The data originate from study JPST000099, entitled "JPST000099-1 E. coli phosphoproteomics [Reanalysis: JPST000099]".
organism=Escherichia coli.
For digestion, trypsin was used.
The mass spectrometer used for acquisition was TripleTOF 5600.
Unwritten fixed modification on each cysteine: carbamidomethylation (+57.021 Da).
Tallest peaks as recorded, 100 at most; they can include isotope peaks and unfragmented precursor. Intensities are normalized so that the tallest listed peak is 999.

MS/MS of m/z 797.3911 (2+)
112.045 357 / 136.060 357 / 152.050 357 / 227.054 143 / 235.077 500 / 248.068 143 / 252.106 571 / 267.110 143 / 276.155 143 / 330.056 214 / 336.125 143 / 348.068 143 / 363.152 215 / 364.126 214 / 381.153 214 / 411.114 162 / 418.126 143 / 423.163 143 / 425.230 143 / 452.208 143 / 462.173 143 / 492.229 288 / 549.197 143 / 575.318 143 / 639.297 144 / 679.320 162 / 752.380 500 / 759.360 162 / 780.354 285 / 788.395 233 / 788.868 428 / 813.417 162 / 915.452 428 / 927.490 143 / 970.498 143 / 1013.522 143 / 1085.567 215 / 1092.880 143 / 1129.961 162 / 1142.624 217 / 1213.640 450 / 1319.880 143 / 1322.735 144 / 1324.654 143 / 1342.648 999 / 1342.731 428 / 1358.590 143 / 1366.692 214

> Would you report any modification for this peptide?
The answer is no.

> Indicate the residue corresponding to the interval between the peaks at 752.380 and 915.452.
A gap of 163.072 fits tyrosine (Y), residue mass 163.063.

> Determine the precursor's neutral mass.
Result 1592.768 Da; calc: (m/z − 1.00728) × 2.

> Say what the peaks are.
252.106 [b2], 276.155 [y2], 364.126 [b3-NH3], 381.153 [b3], 492.229 [y4], 549.197 [b6-NH3], 639.297 [y5], 679.320 [b7], 752.380 [y6], 788.868 [precursor-NH3²⁺], 915.452 [y7], 1085.567 [y9], 1324.654 [y12-H2O], 1342.648 [y12]

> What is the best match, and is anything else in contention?
NHEAGGIYLFTDEK, probability 99%

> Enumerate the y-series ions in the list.
y2, y4, y5, y6, y7, y9 and y12.